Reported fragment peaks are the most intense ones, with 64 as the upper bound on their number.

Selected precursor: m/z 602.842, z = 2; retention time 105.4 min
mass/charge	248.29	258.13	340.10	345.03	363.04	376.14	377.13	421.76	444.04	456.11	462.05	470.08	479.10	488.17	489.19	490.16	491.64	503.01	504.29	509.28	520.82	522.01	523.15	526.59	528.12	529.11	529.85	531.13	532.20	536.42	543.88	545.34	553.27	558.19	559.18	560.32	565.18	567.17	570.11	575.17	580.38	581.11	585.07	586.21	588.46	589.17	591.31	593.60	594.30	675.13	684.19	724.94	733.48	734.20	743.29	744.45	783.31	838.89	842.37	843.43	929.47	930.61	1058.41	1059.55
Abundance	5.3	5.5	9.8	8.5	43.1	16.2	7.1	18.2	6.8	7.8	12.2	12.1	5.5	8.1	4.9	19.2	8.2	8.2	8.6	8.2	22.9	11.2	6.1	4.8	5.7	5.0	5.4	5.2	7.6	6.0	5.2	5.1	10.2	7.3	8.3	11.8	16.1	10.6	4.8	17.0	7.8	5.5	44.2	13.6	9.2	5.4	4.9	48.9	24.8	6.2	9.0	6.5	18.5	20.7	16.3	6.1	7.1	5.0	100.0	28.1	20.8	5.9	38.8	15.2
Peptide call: (+229.16)-LWTLVSEQ
Posterior probability: 99%
Molecular formula: C53[13C]4H90N11[15N]O16
Monoisotopic mass: 1203.6702 Da
Share of listed intensity explained: 43%
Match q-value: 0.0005
Protein: Large ribosomal subunit protein uL15 (RPL27A, P46776)
Order not fixed by the main ion series: L1-T3
Matched peaks: [(345.03, "y3-H2O"), (363.04, "y3"), (444.04, "y4-H2O"), (462.05, "y4"), (558.19, "y5-NH3"), (575.17, "y5"), (593.60, "prec-H2O(2+)"), (743.29, "b4"), (744.45, "b4 13C"), (842.37, "b5"), (843.43, "b5 13C"), (929.47, "b6"), (930.61, "b6 13C"), (1058.41, "b7"), (1059.55, "b7 13C")]

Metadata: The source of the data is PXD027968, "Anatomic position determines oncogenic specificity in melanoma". The origin of the sample is Homo sapiens. Experimental condition: strain: WM3918; material: melanoma cells; genotype: CRKL overexpression; extract: anti-V5 immunoprecipitation; multiplexed groups: V5-tagged CRKL bait (6 replicates) and untagged CRKL control (5 replicates). Digested with trypsin. Mass spectrometer: Orbitrap Fusion Lumos. Fragmentation method: CID. Fragment masses are of low resolution, good to about 0.5 m/z.